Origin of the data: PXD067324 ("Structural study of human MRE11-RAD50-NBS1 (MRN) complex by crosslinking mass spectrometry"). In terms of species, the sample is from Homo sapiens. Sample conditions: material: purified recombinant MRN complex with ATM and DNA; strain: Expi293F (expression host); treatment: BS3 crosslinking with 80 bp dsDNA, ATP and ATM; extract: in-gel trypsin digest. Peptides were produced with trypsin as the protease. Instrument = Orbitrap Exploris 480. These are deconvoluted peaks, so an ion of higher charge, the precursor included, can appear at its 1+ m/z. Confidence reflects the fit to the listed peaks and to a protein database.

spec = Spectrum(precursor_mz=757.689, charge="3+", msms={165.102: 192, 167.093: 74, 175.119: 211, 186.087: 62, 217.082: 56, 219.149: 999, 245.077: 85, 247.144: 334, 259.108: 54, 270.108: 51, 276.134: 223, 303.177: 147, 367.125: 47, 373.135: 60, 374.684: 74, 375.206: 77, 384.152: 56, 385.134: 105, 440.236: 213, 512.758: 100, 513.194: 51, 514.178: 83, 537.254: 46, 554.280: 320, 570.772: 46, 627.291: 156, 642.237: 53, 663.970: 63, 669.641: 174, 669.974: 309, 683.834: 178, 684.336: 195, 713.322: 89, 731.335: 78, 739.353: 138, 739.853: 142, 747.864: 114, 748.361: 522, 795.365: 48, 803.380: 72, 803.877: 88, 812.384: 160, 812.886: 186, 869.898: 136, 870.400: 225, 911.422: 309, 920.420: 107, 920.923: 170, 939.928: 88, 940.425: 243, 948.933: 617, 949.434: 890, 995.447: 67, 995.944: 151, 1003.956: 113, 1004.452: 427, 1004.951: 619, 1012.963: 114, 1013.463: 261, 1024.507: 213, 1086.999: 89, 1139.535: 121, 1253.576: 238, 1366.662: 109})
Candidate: VFQGTDEQLNDLYH(cam)NHQR - fairly high
Mods: carbamidomethylation on H14; Calculated monoisotopic mass: 2270.0465 Da; Share of listed intensity explained: 85%; Backbone bonds with an ion: 16 of 17; Source protein: DNA repair protein RAD50 (RAD50, Q92878); Protein positions: 296-313; Order not fixed by the main ion series: V1-F2
Assignments: [(175.119, "y(1)"), (186.087, "internal-QG"), (217.082, "internal-TD"), (219.149, "a(2)"), (245.077, "internal-DE"), (247.144, "b(2)"), (276.134, "internal-FQ"), (303.177, "y(2)"), (373.135, "internal-DEQ"), (374.684, "y(5)^2"), (375.206, "b(3)"), (440.236, "y(3)"), (512.758, "y(7)^2"), (537.254, "y(4)-NH3"), (554.280, "y(4)"), (627.291, "y(9)^2"), (683.834, "y(10)^2"), (684.336, "y(10)^2 M+1"), (731.335, "y(5)-NH3"), (739.353, "y(11)-NH3^2"), (739.853, "y(11)-NH3^2 M+1"), (747.864, "y(11)^2"), (748.361, "y(5)"), (803.380, "y(12)-H2O^2"), (803.877, "y(12)-NH3^2"), (812.384, "y(12)^2"), (812.886, "y(12)^2 M+1"), (869.898, "y(13)^2"), (870.400, "y(13)^2 M+1"), (911.422, "y(6)"), (920.420, "y(14)^2"), (920.923, "y(14)^2 M+1"), (939.928, "y(15)-H2O^2"), (940.425, "y(15)-NH3^2"), (948.933, "y(15)^2"), (949.434, "y(15)^2 M+1"), (1003.956, "y(16)-H2O^2"), (1004.452, "y(16)-NH3^2"), (1004.951, "y(16)-NH3^2 M+1"), (1012.963, "y(16)^2"), (1013.463, "y(16)^2 M+1"), (1024.507, "y(7)"), (1139.535, "y(8)"), (1253.576, "y(9)"), (1366.662, "y(10)")]